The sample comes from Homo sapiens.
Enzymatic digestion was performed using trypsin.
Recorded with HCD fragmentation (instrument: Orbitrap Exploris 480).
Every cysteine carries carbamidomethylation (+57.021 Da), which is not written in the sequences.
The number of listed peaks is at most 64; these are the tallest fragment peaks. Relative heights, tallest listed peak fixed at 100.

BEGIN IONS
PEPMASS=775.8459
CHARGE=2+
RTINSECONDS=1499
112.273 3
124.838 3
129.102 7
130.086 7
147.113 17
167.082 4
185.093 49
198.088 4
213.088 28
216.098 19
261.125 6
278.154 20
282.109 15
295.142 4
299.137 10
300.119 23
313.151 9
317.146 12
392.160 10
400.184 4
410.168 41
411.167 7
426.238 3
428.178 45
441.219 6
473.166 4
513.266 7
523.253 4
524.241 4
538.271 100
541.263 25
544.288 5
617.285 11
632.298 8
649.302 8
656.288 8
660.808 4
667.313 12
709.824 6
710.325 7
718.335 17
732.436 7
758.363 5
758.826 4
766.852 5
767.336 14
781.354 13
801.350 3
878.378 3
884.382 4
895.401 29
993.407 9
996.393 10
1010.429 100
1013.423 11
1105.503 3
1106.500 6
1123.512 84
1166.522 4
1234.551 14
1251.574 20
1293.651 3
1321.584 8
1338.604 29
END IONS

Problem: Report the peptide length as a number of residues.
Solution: The peptide has 13 residues.

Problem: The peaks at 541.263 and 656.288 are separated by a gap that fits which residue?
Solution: The step is 115.025; aspartate (D) has residue mass 115.027 and matches it.

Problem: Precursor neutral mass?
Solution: Using (m/z − 1.00728) × 2, the mass is 1549.677 Da.

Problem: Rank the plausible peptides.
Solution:
1. DPSQIDNNEPYMK [0.99]

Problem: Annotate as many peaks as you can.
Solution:
ion	m/z
y1-H2O	129.102
y1-NH3	130.086
y1	147.113
a2	185.093
int SQ-H2O	198.088
b2	213.088
int SQ	216.098
y2-NH3	261.125
y2	278.154
b3-H2O	282.109
int PSQ-H2O	295.142
b3	300.119
int PSQ	313.151
a4	400.184
b4-H2O	410.168
int PSQI	426.238
b4	428.178
y3	441.219
int DNNE	473.166
a5	513.266
b5-H2O	523.253
b5-NH3	524.241
y4	538.271
b5	541.263
y10-H2O 2+	617.285
y5-H2O	649.302
b6	656.288
y5	667.313
y12-NH3 2+	709.824
y12-NH3 2+ iso1	710.325
y12 2+	718.335
p-NH3 2+	767.336
y6	781.354
y7-NH3	878.378
b8	884.382
y7	895.401
y8-NH3	993.407
b9-NH3	996.393
y8	1010.429
b9	1013.423
y9-H2O	1105.503
y9	1123.512
y10-NH3	1234.551
y10	1251.574
y11-NH3	1321.584
y11	1338.604